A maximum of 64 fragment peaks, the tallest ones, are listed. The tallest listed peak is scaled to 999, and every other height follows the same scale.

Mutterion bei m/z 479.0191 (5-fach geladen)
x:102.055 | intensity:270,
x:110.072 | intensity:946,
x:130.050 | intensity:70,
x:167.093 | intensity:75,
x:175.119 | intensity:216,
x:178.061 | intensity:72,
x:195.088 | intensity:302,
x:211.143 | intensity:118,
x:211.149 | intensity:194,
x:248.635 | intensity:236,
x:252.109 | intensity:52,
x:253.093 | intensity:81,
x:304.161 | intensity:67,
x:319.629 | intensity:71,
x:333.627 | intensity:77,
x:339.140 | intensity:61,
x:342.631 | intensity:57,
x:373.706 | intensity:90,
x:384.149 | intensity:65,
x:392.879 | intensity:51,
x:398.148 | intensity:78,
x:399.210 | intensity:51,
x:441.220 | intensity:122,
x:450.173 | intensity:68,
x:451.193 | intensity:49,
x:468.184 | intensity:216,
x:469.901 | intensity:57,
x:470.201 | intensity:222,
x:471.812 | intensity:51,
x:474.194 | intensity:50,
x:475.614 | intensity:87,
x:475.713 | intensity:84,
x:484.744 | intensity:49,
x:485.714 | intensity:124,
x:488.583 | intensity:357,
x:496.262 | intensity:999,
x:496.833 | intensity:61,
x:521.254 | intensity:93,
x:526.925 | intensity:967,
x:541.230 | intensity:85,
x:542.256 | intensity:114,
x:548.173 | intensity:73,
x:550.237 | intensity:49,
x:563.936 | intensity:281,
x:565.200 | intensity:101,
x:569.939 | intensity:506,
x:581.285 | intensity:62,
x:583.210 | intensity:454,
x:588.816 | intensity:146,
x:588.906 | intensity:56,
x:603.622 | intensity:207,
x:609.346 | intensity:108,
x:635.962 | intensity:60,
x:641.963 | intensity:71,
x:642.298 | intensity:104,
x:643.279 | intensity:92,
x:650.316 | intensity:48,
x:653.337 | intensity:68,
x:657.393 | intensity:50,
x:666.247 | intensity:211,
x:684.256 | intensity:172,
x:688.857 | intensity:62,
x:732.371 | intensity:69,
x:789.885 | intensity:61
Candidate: GHGSEDTEDSAEHRHHLPSHR
ID confidence: very strong
Runners-up: none
Modifications: none
Elemental formula: C96H143N37O36
Monoisotopic mass: 2390.0496 Da
Error: +4.0 ppm
Precursor neutral mass: 2390.059 Da
Marked peaks:
102.06  imm(E)
110.07  imm(H)
167.09  a2
175.12  y1
195.09  b2
211.14  internal-LP
248.64  y4++
252.11  b3
333.63  b7-H2O++
339.14  b4
342.63  b7++
373.71  y6++
392.88  y9+++
398.15  b8-H2O++
399.21  y3
450.17  b5-H2O
468.18  b5
475.61  parent-NH3^5
488.58  y12+++
496.26  y4
526.93  y13+++
565.20  b6-H2O
569.94  y14+++
583.21  b6
588.82  y9++
603.62  y15+++
609.35  y5
641.96  y16+++
642.30  y16+++ isotope
653.34  y10++
666.25  b7-H2O
684.26  b7
688.86  y11++
732.37  y12++
789.89  y13++

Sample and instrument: The sample is from Homo sapiens. The sample: strain: U2OS; material: cells; extract: SUMO-modified peptides enriched; method: Q Exactive HF, fractionated; fraction: fraction 1. The peptides come from proteins digested with trypsin. Fragmentation: HCD.